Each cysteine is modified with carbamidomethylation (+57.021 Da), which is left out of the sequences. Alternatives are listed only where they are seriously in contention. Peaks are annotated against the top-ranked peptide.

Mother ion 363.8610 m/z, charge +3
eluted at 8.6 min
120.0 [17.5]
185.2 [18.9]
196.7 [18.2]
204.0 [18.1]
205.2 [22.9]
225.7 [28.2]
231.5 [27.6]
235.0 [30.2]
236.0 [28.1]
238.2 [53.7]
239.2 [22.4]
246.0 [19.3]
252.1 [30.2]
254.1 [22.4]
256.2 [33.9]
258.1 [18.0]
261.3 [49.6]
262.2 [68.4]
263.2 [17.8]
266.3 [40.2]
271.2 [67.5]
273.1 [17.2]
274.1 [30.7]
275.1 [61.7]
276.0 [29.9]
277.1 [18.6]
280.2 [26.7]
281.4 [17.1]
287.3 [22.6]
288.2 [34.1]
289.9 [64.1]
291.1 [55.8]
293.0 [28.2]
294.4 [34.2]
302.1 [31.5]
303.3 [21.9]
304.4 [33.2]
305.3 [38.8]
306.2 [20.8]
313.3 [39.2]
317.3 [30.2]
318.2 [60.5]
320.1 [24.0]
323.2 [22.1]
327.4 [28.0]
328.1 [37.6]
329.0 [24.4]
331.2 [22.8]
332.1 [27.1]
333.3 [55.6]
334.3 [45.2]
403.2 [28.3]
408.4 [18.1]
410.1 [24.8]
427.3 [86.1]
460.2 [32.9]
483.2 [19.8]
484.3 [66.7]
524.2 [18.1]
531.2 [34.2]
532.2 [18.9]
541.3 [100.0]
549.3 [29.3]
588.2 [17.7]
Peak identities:
* 185.2 = y1 +R[+10.0083]
* 313.3 = y2 +Q
* 427.3 = y3 +N
* 484.3 = y4 +G
* 541.3 = y5 +G
* 271.2 = y5++
* 274.1 = b2 +K[+8.0142]H
* 549.3 = b5 +FGA
* 275.1 = b5++
* 332.1 = b7++ +GG
* 403.2 = b3-H2O
* 120.0 = immonium F
Hits:
- K[+8.0142]HFGAGGNQR[+10.0083] 0.99
Mods: a heavy SILAC label on K1 and a heavy SILAC label on R10 | Chemical formula: C33[13C]12H70N12[15N]6O13 | Theoretical neutral mass: 1088.5594 Da | Precursor error: +1.6 ppm | Matched intensity: 27% | Bonds covered: 6 of 9 | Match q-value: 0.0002 | From protein: Vacuolar protein sorting-associated protein 35 (VPS35, Q96QK1) | Protein positions: 515-524 | Taxon: Homo sapiens | Order not shown by the fragments: K1-H2, F3-A5

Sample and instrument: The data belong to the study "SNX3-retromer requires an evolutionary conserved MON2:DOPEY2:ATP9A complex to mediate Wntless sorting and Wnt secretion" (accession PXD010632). Species of origin: Homo sapiens. Recorded for this sample: strain: RPE-1; material: cell lysate; extract: GFP nanotrap immunoprecipitation; silac channels: GFP (light), GFP-SNX3 (medium), GFP-SNX12 (heavy). Cleavage enzyme: trypsin. Peptides were fragmented with CID and the spectra were recorded on LTQ Orbitrap Velos. Fragment masses are of low resolution, good to about 0.5 m/z.